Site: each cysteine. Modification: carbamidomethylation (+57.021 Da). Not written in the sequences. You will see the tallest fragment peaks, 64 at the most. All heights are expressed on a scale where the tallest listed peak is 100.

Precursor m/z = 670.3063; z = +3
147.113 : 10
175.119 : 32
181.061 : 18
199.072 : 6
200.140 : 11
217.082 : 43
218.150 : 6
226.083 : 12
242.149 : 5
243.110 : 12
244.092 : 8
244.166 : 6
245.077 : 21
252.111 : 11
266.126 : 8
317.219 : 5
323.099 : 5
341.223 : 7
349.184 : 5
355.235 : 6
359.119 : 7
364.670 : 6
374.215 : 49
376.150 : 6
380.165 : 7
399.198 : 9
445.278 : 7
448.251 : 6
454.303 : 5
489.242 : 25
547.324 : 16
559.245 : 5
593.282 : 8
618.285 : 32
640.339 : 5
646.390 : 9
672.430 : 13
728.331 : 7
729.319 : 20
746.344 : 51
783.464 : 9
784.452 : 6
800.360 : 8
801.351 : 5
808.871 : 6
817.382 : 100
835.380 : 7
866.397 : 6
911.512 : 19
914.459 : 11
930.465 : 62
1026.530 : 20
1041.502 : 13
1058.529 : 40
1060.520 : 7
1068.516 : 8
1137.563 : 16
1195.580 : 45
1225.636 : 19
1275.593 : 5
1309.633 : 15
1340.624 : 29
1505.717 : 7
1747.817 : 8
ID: DENQNVNHQLAQEDAQR (0.99)
Modifications: none
Elemental formula: C79H125N29O33
Calculated mass: 2007.8995 Da
Mass error: -1.2 ppm
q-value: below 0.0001
Order taken from the database: D1-E2, Q4-V6, A15-Q16
Assignments: 175.12 y1, 374.22 y3, 489.24 y4, 618.29 y5, 746.34 y6, 817.38 y7, 930.47 y8, 1058.53 y9, 1195.58 y10, 1309.63 y11, 245.08 b2, 359.12 b3, 728.33 y6-H2O, 729.32 y6-NH3, 364.67 y6-H2O++, 800.36 y7-NH3, 1041.50 y9-NH3, 1505.72 y13-NH3, 1747.82 y15-NH3, 217.08 a2, 226.08 int EN-H2O, 242.15 int QL, 243.11 int NQ, 244.09 int EN, 252.11 int NH, 266.13 int HQ

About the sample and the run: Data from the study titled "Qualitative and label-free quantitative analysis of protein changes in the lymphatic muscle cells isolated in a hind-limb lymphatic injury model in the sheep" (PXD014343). Biological source: Ovis aries. Conditions of this sample: material: primary lymphatic muscle cells (cultured); medium: DMEM high glucose with 10% fetal bovine serum; pooling: cells pooled from three sheep by leg of origin. Proteins were digested with trypsin. The instrument was Q Exactive.